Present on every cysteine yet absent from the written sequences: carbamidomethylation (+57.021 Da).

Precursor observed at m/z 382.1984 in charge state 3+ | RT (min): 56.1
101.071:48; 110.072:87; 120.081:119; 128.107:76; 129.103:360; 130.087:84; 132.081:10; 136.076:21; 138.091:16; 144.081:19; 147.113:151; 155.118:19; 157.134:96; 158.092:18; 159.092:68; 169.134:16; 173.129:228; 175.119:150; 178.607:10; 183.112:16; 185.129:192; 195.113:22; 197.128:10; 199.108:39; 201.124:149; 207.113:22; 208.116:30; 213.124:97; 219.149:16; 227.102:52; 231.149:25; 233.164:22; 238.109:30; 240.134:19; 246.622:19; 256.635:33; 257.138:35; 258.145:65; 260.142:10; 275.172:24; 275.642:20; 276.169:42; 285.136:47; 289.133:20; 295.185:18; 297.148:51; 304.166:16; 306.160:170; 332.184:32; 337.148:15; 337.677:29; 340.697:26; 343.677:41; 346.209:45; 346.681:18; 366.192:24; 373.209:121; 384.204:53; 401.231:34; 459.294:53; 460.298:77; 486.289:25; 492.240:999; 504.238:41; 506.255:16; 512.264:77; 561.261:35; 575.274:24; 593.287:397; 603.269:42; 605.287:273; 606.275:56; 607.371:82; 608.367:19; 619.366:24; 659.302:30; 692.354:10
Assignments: y1+ = 147.113 | y3+ = 373.209 | y4+ = 486.289 | b2+ = 285.136 | b3+ = 384.204 | b4+ = 512.264 | b4++ = 256.635 | b5+ = 659.302 | y1-H2O+ = 129.103 | y1-NH3+ = 130.087 | y2-H2O+ = 258.145 | b3-H2O+ = 366.192 | a2+ = 257.138 | imm. Q = 101.071 | imm. H = 110.072 | imm. F = 120.081
Top candidate: HFVQM(ox)LPEK
ID confidence: firm
Mods: oxidation on M5; Elemental formula: C52H81N13O14S; Source protein: Destrin, actin depolymerizing factor (DSTN, A0A8V0Z8Y2); Protein positions: 174-182; Species: Gallus gallus; Residues whose order the peaks leave open: H1-F2, P7-E8

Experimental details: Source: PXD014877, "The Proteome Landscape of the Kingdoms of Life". Recorded for this sample: organism: Gallus gallus; fraction: high-pH fraction 7. Digestion: trypsin. MS instrument: Q Exactive | fragmentation: HCD.